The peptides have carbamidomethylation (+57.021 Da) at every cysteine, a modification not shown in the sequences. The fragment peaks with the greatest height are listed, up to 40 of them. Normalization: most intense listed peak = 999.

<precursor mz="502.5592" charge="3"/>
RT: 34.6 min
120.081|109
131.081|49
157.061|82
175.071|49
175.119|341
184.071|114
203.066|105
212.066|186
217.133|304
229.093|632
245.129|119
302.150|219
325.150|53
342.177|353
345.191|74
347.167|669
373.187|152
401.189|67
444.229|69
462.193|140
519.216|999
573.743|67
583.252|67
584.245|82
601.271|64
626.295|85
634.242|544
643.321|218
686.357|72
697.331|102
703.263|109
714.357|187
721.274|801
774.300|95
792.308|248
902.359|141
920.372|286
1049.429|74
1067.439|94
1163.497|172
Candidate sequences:
#1 NNIPFGAASDGDGDR, 99%
Molecular formula: C61H92N20O25
Calculated mass: 1504.6542 Da
Precursor error: +1.0 ppm
Protein: Phosphoglucomutase (SMACR_04221, A0A8S8ZTC5)
Location: 270-284
Protein's organism: Sordaria macrospora
Neutral mass: 1504.656 Da
Residues whose order the peaks leave open: G13-D14
Marked peaks:
120.081 immonium F
175.071 SD-CO internal
175.119 y1
203.066 SD internal
212.066 b2-NH3
217.133 PF-CO internal
229.093 b2
245.129 PF internal
302.150 PFG internal
325.150 b3-NH3
342.177 b3
347.167 y3
373.187 PFGA internal
462.193 y4
519.216 y5
573.743 y12-H2O^2+
626.295 b6-NH3
634.242 y6
643.321 b6
697.331 b7-NH3
703.263 y7-H2O
714.357 b7
721.274 y7
774.300 y8-H2O
792.308 y8
902.359 y10-H2O
920.372 y10
1049.429 y11-H2O
1067.439 y11

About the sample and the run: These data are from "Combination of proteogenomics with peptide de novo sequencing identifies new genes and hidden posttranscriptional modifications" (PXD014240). The sample derives from Sordaria macrospora. Recorded for this sample: strain: R19027 (wild type); genotype: wild type; genome: PRJNA391581; material: mycelium; time: 7 days; medium: BMM liquid medium; method: trypsin digestion, pH 8. Digestion was done with trypsin.